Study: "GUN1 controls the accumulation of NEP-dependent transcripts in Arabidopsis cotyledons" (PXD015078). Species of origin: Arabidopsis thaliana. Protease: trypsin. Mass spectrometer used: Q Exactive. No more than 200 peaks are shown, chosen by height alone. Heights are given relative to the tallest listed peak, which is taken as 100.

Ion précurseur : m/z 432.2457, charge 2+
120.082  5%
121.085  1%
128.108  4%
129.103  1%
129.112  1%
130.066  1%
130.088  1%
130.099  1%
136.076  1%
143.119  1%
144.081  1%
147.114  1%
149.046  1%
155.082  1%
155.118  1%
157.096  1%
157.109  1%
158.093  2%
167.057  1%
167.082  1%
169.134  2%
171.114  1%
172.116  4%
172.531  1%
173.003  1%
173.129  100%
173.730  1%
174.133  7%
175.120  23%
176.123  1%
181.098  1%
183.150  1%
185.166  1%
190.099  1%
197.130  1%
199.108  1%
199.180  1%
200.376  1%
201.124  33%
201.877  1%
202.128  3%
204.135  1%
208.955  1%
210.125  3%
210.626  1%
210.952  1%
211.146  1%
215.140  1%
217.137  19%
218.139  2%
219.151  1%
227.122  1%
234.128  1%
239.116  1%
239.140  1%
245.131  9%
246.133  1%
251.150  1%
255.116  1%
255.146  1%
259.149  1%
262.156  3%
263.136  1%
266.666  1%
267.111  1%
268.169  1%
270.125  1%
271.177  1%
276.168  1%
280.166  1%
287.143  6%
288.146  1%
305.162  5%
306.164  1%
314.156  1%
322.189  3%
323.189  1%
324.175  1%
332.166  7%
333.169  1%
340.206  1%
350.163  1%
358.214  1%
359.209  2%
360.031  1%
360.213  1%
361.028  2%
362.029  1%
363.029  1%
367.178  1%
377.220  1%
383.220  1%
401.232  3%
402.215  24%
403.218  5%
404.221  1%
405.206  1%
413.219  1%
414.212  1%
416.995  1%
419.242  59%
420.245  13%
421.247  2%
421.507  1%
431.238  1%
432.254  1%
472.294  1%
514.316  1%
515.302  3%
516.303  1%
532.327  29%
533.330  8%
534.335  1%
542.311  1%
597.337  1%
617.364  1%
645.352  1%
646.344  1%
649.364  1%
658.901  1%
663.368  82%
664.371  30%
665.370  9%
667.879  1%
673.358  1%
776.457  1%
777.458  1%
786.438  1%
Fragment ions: y1 +R at 175.120, y2 +F at 322.189, y3 +P at 419.242, y4 +I at 532.327, y4(2+) at 266.666, y5 +M at 663.368, y6 +L at 776.457, b2 +SL at 201.124, b3 +M at 332.166, y1-18 at 157.109, y1-17 at 158.093, y2-17 at 305.162, y3-18 at 401.232, y3-17 at 402.215, y4-18 at 514.316, y4-17 at 515.302, y5-17 at 646.344, b3-18 at 314.156, a2 at 173.129, int. IP-28 at 183.150, int. IP at 211.146, int. LM-28 at 217.137, int. LM at 245.131, int. IPF at 358.214, imm(F) at 120.082, imm(F) M+1 at 121.085, a2 M+1 at 174.133, y1 M+1 at 176.123, b2 M+1 at 202.128, int. LM-28 M+1 at 218.139, int. LM M+1 at 246.133, y2-17 M+1 at 306.164, y2 M+1 at 323.189, b3 M+1 at 333.169, y3-17 M+1 at 403.218, y3-17 M+2 at 404.221, y3 M+1 at 420.245, y3 M+2 at 421.247, y4-17 M+1 at 516.303, y4 M+1 at 533.330, y4 M+2 at 534.335, y5 M+1 at 664.371, y5 M+2 at 665.370, y6 M+1 at 777.458
Top candidate: SLMIPFR [99%]
Modifications: none; Molecular formula: C40H66N10O9S; Calculated monoisotopic mass: 862.4735 Da; Share of listed intensity explained: 90%; Neutral mass: 862.477 Da